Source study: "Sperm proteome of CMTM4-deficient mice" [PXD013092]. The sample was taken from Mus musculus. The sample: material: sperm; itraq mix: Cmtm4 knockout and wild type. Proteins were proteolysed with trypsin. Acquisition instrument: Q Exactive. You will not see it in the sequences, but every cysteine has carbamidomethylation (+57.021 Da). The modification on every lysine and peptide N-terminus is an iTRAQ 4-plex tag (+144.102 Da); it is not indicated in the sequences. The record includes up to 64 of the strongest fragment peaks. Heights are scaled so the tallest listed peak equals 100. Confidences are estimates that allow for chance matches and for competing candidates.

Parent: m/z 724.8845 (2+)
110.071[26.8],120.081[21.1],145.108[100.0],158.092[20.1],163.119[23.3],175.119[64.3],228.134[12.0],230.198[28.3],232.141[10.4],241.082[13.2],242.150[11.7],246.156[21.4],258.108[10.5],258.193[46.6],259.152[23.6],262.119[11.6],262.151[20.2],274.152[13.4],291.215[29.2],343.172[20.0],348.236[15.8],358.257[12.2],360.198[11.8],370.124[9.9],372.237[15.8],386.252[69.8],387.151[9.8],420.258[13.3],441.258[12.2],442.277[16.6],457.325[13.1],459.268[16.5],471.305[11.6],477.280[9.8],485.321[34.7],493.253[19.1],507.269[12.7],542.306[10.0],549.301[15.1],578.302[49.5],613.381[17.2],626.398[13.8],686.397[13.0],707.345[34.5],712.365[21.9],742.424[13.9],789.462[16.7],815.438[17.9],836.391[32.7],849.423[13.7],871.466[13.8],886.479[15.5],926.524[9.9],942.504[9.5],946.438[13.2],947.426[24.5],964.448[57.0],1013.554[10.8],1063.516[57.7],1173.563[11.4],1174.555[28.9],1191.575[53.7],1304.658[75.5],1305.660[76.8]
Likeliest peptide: LQVQEEAFNAR
Est. probability: 99%
Modified residues: only the fixed ones | Elemental formula: C60[13C]3H101N18[15N]O20 | Error: +0.2 ppm | Bond coverage: 10 of 10 | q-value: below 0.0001 | From protein: Ciliary-associated calcium-binding coiled-coil protein 1 (Cabcoco1, Q8CDT7) | Organism: Mus musculus | Measured neutral mass: 1447.754 Da | Order not fixed by the main ion series: none
Fragment annotation: 120.08 = immonium F, 145.11 = tag ion, 158.09 = y(1)-17, 175.12 = y(1), 228.13 = int(QV), 230.20 = a(1), 246.16 = y(2), 258.11 = int(QE), 258.19 = b(1), 262.12 = int(FN), 343.17 = y(3)-17, 358.26 = a(2), 360.20 = y(3), 386.25 = b(2), 387.15 = int(QEE), 457.33 = a(3), 485.32 = b(3), 507.27 = y(4), 578.30 = y(5), 613.38 = b(4), 707.35 = y(6), 742.42 = b(5), 836.39 = y(7), 871.47 = b(6), 942.50 = b(7), 946.44 = y(8)-18, 947.43 = y(8)-17, 964.45 = y(8), 1063.52 = y(9), 1173.56 = y(10)-18, 1174.56 = y(10)-17, 1191.58 = y(10)